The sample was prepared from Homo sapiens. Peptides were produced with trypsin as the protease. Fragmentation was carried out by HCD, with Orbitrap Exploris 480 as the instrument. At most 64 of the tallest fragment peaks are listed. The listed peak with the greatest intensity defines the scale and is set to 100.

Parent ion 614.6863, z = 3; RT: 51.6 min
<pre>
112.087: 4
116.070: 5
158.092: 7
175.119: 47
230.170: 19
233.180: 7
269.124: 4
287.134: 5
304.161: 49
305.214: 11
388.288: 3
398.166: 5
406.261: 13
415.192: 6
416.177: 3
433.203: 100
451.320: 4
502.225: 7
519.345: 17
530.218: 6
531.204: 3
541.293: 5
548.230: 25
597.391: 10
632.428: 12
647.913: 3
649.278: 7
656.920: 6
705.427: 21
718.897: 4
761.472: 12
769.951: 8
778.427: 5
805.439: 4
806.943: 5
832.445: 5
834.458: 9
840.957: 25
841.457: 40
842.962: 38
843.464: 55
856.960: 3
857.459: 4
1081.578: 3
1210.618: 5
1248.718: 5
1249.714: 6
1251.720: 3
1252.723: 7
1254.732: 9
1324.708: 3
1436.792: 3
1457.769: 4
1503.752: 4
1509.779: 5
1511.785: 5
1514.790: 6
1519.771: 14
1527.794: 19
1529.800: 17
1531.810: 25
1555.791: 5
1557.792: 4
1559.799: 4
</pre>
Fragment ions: 175.119: y1, 304.161: y2, 433.203: y3, 548.230: y4, 649.278: y5, 1081.578: y6, 541.293: y6^2+, 1210.618: y7, 1436.792: y9, 718.897: y9^2+, 406.261: b1, 519.345: b2, 632.428: b3, 761.472: b4, 597.391: b5^2+, 647.913: b6^2+, 705.427: b7^2+, 769.951: b8^2+, 158.092: y1-NH3, 287.134: y2-NH3, 415.192: y3-H2O, 416.177: y3-NH3, 530.218: y4-H2O, 531.204: y4-NH3, 778.427: int(EK(tmtpro)TN(deam)), 112.087: imm(R-NH3), 305.214: cleaved tag
Sequence: (tmtpro)-TLIEK(tmtpro)TN(deam)EER
Estimated probability: 99%
Elemental formula: C67[13C]14H138N16[15N]4O27 | Calculated monoisotopic mass: 1841.0391 Da | Precursor mass error: -1.1 ppm | Backbone bonds with an ion: 9 of 9 | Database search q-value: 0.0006